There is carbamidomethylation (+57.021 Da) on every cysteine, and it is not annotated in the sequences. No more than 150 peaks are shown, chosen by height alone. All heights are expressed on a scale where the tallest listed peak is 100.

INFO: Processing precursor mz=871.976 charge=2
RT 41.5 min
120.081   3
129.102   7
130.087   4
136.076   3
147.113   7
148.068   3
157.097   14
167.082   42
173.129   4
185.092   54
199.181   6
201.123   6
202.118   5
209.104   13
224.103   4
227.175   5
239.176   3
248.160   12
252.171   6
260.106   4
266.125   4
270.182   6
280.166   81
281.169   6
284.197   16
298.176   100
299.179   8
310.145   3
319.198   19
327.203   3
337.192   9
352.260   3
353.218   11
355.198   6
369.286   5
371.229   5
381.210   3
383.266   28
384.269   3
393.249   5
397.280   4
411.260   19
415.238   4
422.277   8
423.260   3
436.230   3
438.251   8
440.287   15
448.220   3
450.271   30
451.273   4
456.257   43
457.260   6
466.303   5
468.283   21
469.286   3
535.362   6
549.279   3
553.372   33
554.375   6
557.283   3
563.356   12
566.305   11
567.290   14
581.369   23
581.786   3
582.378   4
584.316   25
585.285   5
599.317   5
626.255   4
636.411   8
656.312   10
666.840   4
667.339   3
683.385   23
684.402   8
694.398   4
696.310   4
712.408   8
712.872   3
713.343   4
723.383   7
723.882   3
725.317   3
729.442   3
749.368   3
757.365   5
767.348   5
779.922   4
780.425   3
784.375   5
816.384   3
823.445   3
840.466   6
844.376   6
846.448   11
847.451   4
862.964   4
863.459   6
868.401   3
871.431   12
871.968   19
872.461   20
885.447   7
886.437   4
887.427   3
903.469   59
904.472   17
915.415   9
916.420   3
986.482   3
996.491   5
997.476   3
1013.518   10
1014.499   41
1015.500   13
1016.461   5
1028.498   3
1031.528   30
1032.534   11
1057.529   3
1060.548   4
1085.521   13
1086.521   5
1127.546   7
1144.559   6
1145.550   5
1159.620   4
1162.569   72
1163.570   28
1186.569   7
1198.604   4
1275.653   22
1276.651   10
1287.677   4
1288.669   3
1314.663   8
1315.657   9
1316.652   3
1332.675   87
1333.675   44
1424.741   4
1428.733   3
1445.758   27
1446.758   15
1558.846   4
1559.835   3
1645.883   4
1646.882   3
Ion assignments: 298.176 (b3), 1332.675 (y12), 280.166 (b3-H2O), 1162.569 (y10), 903.469 (y8), 185.092 (b2), 1333.675 (y12 isotope), 456.257 (y4), 167.082 (b2-H2O), 1014.499 (y9-NH3), 553.372 (a6), 1031.528 (y9), 450.271 (b5-H2O), 1163.570 (y10 isotope), 383.266 (a4), 1445.758 (y13), 584.316 (y5), 581.369 (b6), 683.385 (y6), 1275.653 (y11), 468.283 (b5), 411.260 (b4), 871.968 (p++), 319.198 (y3), 904.472 (y8 isotope), 284.197 (int LLG), 440.287 (a5), 1446.758 (y13 isotope), 567.290 (y5-NH3), 157.097 (a2), 209.104 (int HA), 1015.500 (y9-NH3 isotope), 248.160 (y2), 563.356 (b6-H2O), 846.448 (y7), 566.305 (y5-H2O), 1032.534 (y9 isotope), 1276.651 (y11 isotope), 1013.518 (y9-H2O), 1315.657 (y12-NH3), 1314.663 (y12-H2O), 299.179 (b3 isotope), 712.408 (b7), 147.113 (y1), 129.102 (y1-H2O), 723.383 (y13++), 281.169 (b3-H2O isotope), 840.466 (b8), 1144.559 (y10-H2O), 199.181 (int LL-CO), 270.182 (a3), 201.123 (int SL), 554.375 (a6 isotope), 457.260 (y4 isotope), 863.459 (p-NH3++), 371.229 (int SLLG), 227.175 (int LL), 393.249 (b4-H2O), 173.129 (int SL-CO), 260.106 (int MQ), 694.398 (b7-H2O), 1287.677 (b12), 886.437 (y8-NH3), 666.840 (y12++), 451.273 (b5-H2O isotope), 1558.846 (y14), 130.087 (y1-NH3), 266.125 (int QH), 1060.548 (b10), 397.280 (int LLGL), 779.922 (y14++), 1645.883 (y15), 862.964 (p-H2O++), 1159.620 (b11), 847.451 (y7 isotope), 415.238 (int LGLM), 1424.741 (b13), 469.286 (b5 isotope), 723.882 (y13++ isotope), 136.076 (immonium Y), 823.445 (y15++), 581.786 (y10++), 1428.733 (y13-NH3), 384.269 (a4 isotope), 712.872 (b13++), 1646.882 (y15 isotope), 1316.652 (y12-NH3 isotope), 436.230 (int VQHA), 667.339 (y12++ isotope), 780.425 (y14++ isotope), 448.220 (int QGYV)
Candidate: PSLLGLMQGYVQHATK
How sure: high, 90%
Alternative assignments: -
PTMs: none; Chemical formula: C78H127N21O22S; Matched intensity: 82%; Source protein: Apolipoprotein C-III (APOC3, A0A452S109); Measured neutral mass: 1741.937 Da; Peptide ends: one end was not made by the enzyme; Order not shown by the fragments: none

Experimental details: The sample derives from Ursus arctos arctos. Recorded for this sample: material: blood plasma (EDTA); extract: 50K MWCO filter permeate. Protein digestion was performed with trypsin. Run on Q Exactive HF, fragmented with HCD.